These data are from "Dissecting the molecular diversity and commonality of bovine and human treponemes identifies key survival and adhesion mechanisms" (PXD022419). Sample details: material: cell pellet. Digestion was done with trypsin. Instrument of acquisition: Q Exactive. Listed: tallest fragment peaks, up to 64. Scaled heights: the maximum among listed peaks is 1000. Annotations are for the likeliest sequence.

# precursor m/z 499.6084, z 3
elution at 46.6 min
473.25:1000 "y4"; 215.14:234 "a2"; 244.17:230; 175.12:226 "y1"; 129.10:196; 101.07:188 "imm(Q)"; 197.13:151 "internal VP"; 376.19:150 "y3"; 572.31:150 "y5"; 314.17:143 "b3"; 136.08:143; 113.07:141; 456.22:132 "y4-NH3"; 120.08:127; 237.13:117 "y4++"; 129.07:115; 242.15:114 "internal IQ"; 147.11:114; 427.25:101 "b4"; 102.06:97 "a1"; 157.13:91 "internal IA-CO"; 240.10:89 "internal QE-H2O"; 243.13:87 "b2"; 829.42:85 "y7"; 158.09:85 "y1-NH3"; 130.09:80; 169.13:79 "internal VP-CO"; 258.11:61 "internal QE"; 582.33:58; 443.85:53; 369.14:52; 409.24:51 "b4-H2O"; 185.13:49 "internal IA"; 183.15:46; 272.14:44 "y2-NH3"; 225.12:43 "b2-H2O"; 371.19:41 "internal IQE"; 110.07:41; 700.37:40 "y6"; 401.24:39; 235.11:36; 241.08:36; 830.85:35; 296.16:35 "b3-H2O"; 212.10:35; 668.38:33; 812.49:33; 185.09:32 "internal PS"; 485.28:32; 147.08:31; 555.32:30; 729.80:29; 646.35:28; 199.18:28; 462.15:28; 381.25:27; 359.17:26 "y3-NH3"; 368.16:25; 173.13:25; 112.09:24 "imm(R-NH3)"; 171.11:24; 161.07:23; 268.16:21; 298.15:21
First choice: EIAIIQEQVPSNR (firm, 99%)
Modified residues: none; Formula: C64H109N19O22; Theoretical neutral mass: 1495.7995 Da; Precursor mass error: +2.6 ppm; Explained intensity: 65%